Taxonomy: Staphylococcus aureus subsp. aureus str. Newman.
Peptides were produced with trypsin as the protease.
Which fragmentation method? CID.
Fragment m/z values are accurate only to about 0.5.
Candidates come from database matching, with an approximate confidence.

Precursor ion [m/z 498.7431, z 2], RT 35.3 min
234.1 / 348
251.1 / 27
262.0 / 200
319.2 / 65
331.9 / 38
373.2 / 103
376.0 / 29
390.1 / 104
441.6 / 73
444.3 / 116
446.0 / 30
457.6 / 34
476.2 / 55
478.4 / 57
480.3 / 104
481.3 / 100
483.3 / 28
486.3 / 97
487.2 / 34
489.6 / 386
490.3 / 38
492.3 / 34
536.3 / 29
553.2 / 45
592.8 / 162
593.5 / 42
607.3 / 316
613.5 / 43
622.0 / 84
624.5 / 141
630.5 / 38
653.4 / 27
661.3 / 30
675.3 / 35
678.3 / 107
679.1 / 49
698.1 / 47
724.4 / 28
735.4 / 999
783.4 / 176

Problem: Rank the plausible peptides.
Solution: (cam)-GFGAYAPEK - probable, 85%; or anything else - outside chance, 15%

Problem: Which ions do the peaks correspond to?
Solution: a2 at 234.1, b2 at 262.0, b3 at 319.2, y3 at 373.2, b4 at 390.1, y4 at 444.3, parent-H2O^2 at 489.6, b5 at 553.2, y5 at 607.3, y6-NH3 at 661.3, y6 at 678.3, y7 at 735.4

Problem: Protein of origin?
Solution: Beta-ketoacyl-[acyl-carrier-protein] synthase III (fabH, A6QFJ3), residues 7 to 15.

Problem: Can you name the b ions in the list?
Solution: b2, b3, b4 and b5.

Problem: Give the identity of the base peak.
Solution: The signal at m/z 735.4 is annotated y7: the last 7 residues (GAYAPEK), charge 1+.